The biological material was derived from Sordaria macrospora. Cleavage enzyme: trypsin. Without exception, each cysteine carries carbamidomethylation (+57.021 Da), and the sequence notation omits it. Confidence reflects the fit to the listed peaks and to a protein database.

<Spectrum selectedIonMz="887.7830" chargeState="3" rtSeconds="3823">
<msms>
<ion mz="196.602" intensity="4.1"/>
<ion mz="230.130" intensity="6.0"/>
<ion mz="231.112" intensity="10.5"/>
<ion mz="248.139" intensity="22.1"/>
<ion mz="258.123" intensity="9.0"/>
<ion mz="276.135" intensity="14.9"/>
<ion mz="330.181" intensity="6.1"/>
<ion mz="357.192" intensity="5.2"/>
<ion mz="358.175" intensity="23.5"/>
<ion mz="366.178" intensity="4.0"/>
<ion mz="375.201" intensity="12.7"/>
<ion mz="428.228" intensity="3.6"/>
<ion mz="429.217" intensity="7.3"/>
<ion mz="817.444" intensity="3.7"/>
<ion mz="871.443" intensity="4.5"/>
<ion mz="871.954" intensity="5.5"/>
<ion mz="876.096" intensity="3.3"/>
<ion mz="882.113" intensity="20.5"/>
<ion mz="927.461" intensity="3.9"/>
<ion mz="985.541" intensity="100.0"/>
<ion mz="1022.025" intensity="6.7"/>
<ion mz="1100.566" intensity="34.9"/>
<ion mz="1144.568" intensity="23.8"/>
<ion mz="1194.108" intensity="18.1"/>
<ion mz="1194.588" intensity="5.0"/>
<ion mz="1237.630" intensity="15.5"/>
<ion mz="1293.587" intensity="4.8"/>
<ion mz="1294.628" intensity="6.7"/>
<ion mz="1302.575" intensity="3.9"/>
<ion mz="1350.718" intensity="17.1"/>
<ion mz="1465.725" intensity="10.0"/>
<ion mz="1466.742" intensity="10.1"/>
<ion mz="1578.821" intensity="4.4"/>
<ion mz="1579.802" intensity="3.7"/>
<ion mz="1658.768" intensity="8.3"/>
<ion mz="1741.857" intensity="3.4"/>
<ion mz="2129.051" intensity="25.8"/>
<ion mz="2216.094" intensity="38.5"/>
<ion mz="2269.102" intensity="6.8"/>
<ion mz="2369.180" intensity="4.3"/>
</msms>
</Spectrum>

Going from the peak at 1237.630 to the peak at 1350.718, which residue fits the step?
Gap 113.088: leucine or isoleucine (L/I), residue mass 113.084.

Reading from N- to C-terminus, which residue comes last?
Arginine, i.e. R.

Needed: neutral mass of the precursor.
2660.327 Da; that is (m/z − 1.00728) times 3.

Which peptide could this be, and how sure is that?
QFVASSATQYIDLHDPATNNLVTR 99%

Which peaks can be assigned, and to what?
248.14 = a2 | 258.12 = b2-H2O | 276.14 = b2 | 357.19 = b3-H2O | 358.18 = b3-NH3 | 366.18 = int(DLH) | 375.20 = b3 | 428.23 = b4-H2O | 429.22 = b4-NH3 | 817.44 = y7 | 871.44 = y15 2+ | 882.11 = prec-NH3 3+ | 985.54 = y9 | 1100.57 = y10 | 1237.63 = y11 | 1293.59 = b12-H2O | 1350.72 = y12 | 1465.73 = y13 | 1578.82 = y14 | 1658.77 = b15-H2O | 1741.86 = y15 | 2129.05 = y19 | 2216.09 = y20 | 2269.10 = b21-H2O

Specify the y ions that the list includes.
y7, y9, y10, y11, y12, y13, y14, y15, y19 and y20.

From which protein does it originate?
methylmalonate-semialdehyde dehydrogenase (CoA acylating) (SMACR_04851, A0A8S8ZY10), residues 98 to 121.